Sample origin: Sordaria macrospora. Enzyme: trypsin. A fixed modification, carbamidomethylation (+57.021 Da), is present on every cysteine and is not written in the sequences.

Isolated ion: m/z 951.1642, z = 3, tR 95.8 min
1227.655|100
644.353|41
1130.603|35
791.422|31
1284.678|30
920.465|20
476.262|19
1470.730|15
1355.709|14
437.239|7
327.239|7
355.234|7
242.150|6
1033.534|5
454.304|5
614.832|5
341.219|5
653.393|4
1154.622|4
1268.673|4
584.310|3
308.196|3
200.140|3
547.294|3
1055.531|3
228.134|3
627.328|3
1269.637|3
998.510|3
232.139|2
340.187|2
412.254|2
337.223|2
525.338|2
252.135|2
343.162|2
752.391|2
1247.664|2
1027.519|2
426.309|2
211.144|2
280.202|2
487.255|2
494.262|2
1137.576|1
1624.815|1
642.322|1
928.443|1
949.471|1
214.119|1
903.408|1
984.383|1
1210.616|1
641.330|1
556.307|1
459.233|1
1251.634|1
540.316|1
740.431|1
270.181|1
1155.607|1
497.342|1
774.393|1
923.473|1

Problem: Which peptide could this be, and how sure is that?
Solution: ALGIVAQSSNGGVNIDAGPPIEFPAPFGR
Match probability: 99%
Next best: none found

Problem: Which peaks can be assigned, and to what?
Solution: 232.139: y2, 476.262: y4, 547.294: y5, 644.353: y6, 791.422: y7, 920.465: y8, 1033.534: y9, 1130.603: y10, 1227.655: y11, 1284.678: y12, 1355.709: y13, 1470.730: y14, 242.150: b3, 355.234: b4, 454.304: b5, 525.338: b6, 653.393: b7, 740.431: b8, 998.510: b11, 1055.531: b12, 1154.622: b13, 1268.673: b14, 1624.815: b18, 459.233: y4-NH3, 627.328: y6-NH3, 774.393: y7-NH3, 1210.616: y11-NH3, 337.223: b4-H2O, 1137.576: b13-NH3, 1251.634: b14-NH3, 327.239: a4, 426.309: a5, 497.342: a6, 200.140: int(NI-CO), 211.144: int(PI), 214.119: int(VN), 228.134: int(NI), 252.135: int(GPP), 270.181: int(GIV), 308.196: int(PPI), 340.187: int(PIE), 341.219: int(GIVA), 343.162: int(NID), 412.254: int(IVAQ), 437.239: int(PPIE), 487.255: int(PIEF), 584.310: int(PPIEF)